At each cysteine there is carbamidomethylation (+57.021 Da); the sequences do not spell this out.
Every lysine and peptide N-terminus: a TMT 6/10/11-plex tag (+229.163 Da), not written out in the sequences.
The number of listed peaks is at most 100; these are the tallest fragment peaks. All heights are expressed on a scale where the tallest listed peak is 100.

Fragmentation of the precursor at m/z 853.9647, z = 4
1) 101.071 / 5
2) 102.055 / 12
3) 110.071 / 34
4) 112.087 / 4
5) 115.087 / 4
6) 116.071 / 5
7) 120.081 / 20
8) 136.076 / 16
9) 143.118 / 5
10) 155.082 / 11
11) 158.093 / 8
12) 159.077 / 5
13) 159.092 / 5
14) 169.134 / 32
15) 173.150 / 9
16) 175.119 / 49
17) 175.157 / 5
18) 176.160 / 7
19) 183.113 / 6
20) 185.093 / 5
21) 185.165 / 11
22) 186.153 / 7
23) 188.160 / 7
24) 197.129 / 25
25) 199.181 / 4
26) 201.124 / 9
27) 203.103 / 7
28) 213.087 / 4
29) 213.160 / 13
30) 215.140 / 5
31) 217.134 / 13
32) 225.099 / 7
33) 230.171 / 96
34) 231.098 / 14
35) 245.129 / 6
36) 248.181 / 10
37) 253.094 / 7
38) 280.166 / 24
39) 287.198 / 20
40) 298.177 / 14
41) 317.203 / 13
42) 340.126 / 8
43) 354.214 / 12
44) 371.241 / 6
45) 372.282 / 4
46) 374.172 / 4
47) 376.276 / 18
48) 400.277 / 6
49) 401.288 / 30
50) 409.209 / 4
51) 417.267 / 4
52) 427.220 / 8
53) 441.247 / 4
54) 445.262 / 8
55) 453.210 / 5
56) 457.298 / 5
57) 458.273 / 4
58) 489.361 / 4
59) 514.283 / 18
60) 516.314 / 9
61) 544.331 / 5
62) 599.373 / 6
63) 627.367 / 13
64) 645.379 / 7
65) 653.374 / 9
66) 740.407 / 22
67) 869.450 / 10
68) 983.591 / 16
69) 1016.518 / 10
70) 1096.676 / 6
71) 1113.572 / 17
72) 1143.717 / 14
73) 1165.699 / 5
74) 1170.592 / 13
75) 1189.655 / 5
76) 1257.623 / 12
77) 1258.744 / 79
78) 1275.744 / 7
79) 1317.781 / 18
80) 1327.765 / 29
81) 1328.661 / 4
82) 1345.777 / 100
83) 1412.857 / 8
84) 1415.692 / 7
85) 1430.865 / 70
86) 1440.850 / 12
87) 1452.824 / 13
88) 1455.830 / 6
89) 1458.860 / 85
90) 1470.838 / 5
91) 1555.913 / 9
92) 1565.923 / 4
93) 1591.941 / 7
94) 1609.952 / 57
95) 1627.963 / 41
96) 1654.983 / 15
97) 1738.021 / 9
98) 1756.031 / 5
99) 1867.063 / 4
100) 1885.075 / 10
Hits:
1. GLGSELKDSIPVTELSASGPFESHDLLR	99%
Formula: C145[13C]8H248N36[15N]2O49; Mass error: +0.2 ppm; Backbone bonds with an ion: 23 of 27; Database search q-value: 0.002; Organism: Homo sapiens; Precursor neutral mass: 3411.830 Da
Fragment assignments: 102.055 Imm-E, 110.071 Imm-H, 112.087 Imm-R-NH3, 120.081 Imm-F, 155.082 internal-GP, 158.093 y1-NH3+, 159.077 internal-SA, 169.134 internal-PV-CO, 175.119 y1+, 183.113 internal-SI-H2O, 197.129 internal-PV, 201.124 internal-SI, 203.103 internal-TE-CO, 213.087 internal-TE-H2O, 217.134 internal-PF-CO, 225.099 internal-SH, 230.171 tag ion, 231.098 internal-TE, 245.129 internal-PF, 253.094 internal-HD, 280.166 internal-SIP-H2O, 298.177 internal-SIP, 340.126 internal-SHD, 372.282 a2+, 374.172 internal-PFE, 400.277 b2+, 401.288 y3+, 427.220 internal-PVTE, 453.210 internal-SHDL, 457.298 b3+, 516.314 y4+, 544.331 b4+, 653.374 y5+, 740.407 y6+, 869.450 y7+, 1016.518 y8+, 1113.572 y9+, 1143.717 b7+, 1170.592 y10+, 1257.623 y11+, 1258.744 b8+, 1317.781 a9+, 1327.765 b9-H2O+, 1328.661 y12+, 1345.777 b9+, 1415.692 y13+, 1430.865 a10+, 1440.850 b10-H2O+, 1458.860 b10+, 1555.913 b11+, 1654.983 b12+, 1738.021 b13-H2O+, 1756.031 b13+, 1867.063 b14-H2O+, 1885.075 b14+

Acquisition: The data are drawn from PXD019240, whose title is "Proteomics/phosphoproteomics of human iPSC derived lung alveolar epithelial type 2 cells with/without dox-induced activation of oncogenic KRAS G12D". The sample comes from Homo sapiens. Conditions of this sample: strain: iPSC line with NKX2-1 GFP and SFTPC tdTomato reporters; material: iPSC-derived alveolar epithelial type 2 cells; genotype: doxycycline-inducible KRAS G12D in AAVS1; extract: whole proteome; tmt mix: doxycycline vs vehicle. Digest: trypsin. For these measurements the instrument was Q Exactive HF-X. Note that fragments of known charge are reported as if singly charged.